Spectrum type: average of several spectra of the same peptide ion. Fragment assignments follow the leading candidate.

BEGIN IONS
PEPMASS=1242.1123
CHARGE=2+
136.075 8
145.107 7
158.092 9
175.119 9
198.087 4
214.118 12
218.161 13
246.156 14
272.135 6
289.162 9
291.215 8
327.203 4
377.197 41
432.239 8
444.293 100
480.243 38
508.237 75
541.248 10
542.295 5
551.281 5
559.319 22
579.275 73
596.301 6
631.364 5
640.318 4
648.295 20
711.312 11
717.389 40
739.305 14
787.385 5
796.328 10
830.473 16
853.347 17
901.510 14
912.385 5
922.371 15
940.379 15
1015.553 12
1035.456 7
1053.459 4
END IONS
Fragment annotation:
| m/z | ion |
|---|---|
| 444.293 | y4 |
| 508.237 | b3 |
| 579.275 | b4 |
| 377.197 | b2 |
| 717.389 | y7 |
| 480.243 | a3 |
| 559.319 | y5 |
| 853.347 | b7 |
| 830.473 | y8 |
| 940.379 | b8 |
| 922.371 | b8-H2O |
| 739.305 | b5 |
| 246.156 | b1 |
| 901.510 | y9 |
| 218.161 | a1 |
| 1015.553 | y10 |
| 214.118 | int VN |
| 711.312 | a5 |
| 796.328 | b6 |
| 175.119 | y1 |
| 158.092 | y1-NH3 |
| 1035.456 | b9-H2O |
| 145.107 | tag ion |
| 551.281 | a4 |
| 912.385 | a8 |
| 542.295 | y5-NH3 |
| 1053.459 | b9 |
Best hit: [iTRAQ4plex]-TMMAC[Carbamidomethyl]GGSIQTSVNALSADVLGR
Posterior probability: 99%
Modifications: an iTRAQ 4-plex tag on the N-terminus and carbamidomethylation on C5
Chemical formula: C98[13C]3H175N30[15N]O35S3
Calculated monoisotopic mass: 2482.2100 Da
Cleavages seen: 16 of 22
Order not fixed by the main ion series: Q10-V13, S17-A18, V20-G22

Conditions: Species: Plasmodium falciparum. The spectra were recorded with HCD fragmentation.